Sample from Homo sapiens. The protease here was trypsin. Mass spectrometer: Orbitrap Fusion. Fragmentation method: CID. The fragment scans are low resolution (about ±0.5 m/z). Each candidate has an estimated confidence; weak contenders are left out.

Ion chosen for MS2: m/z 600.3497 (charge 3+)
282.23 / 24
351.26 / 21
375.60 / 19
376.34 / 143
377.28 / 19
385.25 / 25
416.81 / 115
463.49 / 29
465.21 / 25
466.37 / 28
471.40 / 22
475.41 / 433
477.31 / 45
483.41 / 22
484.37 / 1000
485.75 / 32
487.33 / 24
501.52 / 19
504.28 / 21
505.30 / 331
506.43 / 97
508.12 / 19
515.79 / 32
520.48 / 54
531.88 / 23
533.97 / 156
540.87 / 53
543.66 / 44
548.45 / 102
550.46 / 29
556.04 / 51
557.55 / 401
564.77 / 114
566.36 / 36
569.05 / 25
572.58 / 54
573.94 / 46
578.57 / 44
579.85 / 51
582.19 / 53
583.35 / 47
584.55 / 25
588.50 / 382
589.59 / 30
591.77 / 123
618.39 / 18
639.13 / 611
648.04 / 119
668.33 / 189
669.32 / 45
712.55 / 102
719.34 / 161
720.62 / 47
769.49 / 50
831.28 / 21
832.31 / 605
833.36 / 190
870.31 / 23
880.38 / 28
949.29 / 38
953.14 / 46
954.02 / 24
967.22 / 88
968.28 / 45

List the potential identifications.
[+229.1629]-LAASFIPTTYEK[+229.1629]
Certainty: 99%
Not ruled out: none

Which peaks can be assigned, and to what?
376.34  y1
377.28  y1 13C
416.81  b6 2+
484.37  y6 2+
487.33  y2-H2O
505.30  y2
506.43  y2 13C
540.87  y7 2+
557.55  b9-H2O 2+
639.13  b10-H2O 2+
648.04  b10 2+
668.33  y3
669.32  y3 13C
712.55  b11 2+
719.34  b5
769.49  y4
832.31  b6
833.36  b6 13C
870.31  y5

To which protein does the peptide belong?
Sphingomyelin phosphodiesterase 3 (SMPD3, Q9NY59), residues 34 to 45.

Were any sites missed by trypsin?
None.

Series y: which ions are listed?
y1, y2, y3, y4, y5, y6 and y7.

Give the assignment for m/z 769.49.
The ion observed at m/z 769.49 is y4. It represents the last 4 residues (TYEK), charge 1+.